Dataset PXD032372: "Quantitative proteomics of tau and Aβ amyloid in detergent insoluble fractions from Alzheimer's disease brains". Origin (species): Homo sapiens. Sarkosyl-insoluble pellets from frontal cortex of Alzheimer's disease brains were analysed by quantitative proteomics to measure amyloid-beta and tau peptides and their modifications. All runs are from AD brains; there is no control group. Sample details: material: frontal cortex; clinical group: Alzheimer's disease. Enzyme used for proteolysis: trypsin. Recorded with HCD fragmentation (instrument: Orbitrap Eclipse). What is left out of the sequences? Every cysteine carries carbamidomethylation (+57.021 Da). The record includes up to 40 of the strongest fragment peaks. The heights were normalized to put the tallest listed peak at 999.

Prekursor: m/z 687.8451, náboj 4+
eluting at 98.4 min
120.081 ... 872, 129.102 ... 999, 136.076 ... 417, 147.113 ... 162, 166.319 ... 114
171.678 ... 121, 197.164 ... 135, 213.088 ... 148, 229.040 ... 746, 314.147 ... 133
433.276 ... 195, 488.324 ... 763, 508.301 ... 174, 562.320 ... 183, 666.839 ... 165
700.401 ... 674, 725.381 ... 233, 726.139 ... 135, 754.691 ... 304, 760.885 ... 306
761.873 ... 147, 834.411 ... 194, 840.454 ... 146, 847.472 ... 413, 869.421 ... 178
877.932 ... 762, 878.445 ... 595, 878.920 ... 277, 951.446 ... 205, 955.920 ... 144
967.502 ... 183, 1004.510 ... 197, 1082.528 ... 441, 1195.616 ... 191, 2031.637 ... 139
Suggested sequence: KFVIPDFM(+15.99)SFTSHIDELYESAKK 99%
Theoretical neutral mass: 2747.3517 Da
Mass error: -0.1 ppm
Matched intensity: 69%
Backbone bonds with an ion: 14 of 22
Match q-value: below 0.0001
Organism: Homo sapiens
Residues the ladder does not order: K1-I4, P5-D6, T11-S12, E16-L17, S20-K22
Fragment assignments:
120.081 ... 872 "immonium F", 129.102 ... 999 "y1-H2O+", 136.076 ... 417 "immonium Y", 147.113 ... 162 "y1+", 166.319 ... 114 "unassigned"
171.678 ... 121 "unassigned", 197.164 ... 135 "unassigned", 213.088 ... 148 "int(PD)", 229.040 ... 746 "unassigned", 314.147 ... 133 "unassigned"
433.276 ... 195 "y4+", 488.324 ... 763 "b4+", 508.301 ... 174 "unassigned", 562.320 ... 183 "y5+", 666.839 ... 165 "y11++"
700.401 ... 674 "b6+", 725.381 ... 233 "y6+", 726.139 ... 135 "unassigned", 754.691 ... 304 "unassigned", 760.885 ... 306 "y13++"
761.873 ... 147 "unassigned", 834.411 ... 194 "y14++", 840.454 ... 146 "unassigned", 847.472 ... 413 "b7+", 869.421 ... 178 "y15-NH3++"
877.932 ... 762 "y15++", 878.445 ... 595 "unassigned", 878.920 ... 277 "unassigned", 951.446 ... 205 "y16++", 955.920 ... 144 "unassigned"
967.502 ... 183 "y8+", 1004.510 ... 197 "unassigned", 1082.528 ... 441 "y9+", 1195.616 ... 191 "y10+", 2031.637 ... 139 "unassigned"